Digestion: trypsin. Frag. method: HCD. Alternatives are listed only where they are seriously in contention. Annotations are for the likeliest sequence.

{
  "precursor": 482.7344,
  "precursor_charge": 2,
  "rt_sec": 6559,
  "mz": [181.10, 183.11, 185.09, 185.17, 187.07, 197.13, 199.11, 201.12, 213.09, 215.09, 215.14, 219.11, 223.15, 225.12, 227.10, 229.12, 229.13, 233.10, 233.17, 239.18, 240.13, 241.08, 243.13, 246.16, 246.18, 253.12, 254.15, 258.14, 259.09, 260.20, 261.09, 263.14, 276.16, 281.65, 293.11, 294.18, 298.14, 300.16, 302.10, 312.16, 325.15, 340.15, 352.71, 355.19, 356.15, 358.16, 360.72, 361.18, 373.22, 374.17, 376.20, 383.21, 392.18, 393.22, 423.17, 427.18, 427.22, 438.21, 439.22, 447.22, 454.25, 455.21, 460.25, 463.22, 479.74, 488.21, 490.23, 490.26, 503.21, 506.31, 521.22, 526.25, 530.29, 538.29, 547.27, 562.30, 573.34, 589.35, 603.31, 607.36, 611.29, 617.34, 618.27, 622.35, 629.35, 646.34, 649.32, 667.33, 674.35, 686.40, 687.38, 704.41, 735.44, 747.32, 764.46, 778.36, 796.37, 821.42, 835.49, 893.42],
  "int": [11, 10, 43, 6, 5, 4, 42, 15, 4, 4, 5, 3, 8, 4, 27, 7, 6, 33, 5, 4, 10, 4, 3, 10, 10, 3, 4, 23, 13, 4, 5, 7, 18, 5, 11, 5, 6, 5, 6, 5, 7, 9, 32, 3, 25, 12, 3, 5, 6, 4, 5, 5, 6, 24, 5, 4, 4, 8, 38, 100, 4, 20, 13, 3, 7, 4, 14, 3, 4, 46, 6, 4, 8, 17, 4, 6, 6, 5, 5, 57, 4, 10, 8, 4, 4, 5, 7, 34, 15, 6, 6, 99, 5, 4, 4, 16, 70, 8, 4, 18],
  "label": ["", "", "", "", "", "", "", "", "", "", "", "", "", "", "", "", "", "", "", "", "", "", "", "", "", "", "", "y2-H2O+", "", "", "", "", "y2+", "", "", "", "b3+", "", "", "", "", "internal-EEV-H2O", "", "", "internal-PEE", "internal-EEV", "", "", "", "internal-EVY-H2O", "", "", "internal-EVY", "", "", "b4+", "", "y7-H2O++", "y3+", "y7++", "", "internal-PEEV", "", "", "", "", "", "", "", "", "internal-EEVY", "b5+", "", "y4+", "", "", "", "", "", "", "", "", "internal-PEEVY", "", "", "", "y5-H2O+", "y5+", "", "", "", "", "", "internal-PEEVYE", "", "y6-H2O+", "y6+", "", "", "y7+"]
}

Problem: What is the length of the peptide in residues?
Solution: 8 residues long.

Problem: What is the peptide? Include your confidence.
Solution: APEEVYEK [0.99]

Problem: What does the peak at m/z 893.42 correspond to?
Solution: m/z 893.42 corresponds to y7+, i.e. the last 7 residues (PEEVYEK), charge 1+.

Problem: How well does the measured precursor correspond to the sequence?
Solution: Taking 482.7347 as the calculated m/z, the error equals -0.7 ppm.

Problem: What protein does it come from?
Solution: arsenite-transporting ATPase (CT0980, Q8KDR5), residues 183 to 190.

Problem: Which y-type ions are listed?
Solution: y2, y3, y4, y5, y6 and y7.